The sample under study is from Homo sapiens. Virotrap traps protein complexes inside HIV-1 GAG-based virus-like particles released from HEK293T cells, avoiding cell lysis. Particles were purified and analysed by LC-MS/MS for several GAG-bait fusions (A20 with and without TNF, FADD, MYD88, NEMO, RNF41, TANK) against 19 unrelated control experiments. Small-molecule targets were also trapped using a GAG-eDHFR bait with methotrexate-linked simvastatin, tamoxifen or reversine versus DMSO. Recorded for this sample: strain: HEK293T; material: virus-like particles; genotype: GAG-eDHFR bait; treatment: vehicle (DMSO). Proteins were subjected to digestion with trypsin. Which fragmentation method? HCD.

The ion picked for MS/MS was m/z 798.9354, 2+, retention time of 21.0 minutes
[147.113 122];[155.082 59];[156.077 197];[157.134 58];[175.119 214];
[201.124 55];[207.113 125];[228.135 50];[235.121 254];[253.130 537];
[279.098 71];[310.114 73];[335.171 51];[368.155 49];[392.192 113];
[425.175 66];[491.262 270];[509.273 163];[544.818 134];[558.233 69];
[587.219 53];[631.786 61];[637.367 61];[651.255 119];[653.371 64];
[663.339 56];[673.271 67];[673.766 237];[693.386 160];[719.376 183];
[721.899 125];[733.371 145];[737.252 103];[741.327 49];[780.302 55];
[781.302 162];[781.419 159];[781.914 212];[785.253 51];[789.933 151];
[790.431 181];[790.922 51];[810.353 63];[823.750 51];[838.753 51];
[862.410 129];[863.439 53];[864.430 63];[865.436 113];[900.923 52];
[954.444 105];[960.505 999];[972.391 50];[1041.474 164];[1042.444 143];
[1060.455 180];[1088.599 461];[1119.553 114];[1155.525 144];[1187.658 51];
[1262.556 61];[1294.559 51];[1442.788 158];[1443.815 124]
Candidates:
#1 GPGPTVKPSGHLFFR 99%
PTMs: none
Chemical formula: C75H113N21O18
Matched intensity: 37%
Bonds covered: 6 of 14
From protein: BRO1 domain-containing protein BROX (BROX, Q5VW32)
Order taken from the database: G1-P2, P4-T5, P8-F14
Ions assigned: b2 = 155.08; y1 = 175.12; b5-H2O = 392.19; b6-H2O = 491.26; b6 = 509.27; b7 = 637.37; y12²⁺ = 693.39; y13²⁺ = 721.90; precursor-H2O²⁺ = 789.93; precursor-H2O²⁺ isotope = 790.43; y8 = 960.51; y9 = 1088.60; y10 = 1187.66; y13 = 1442.79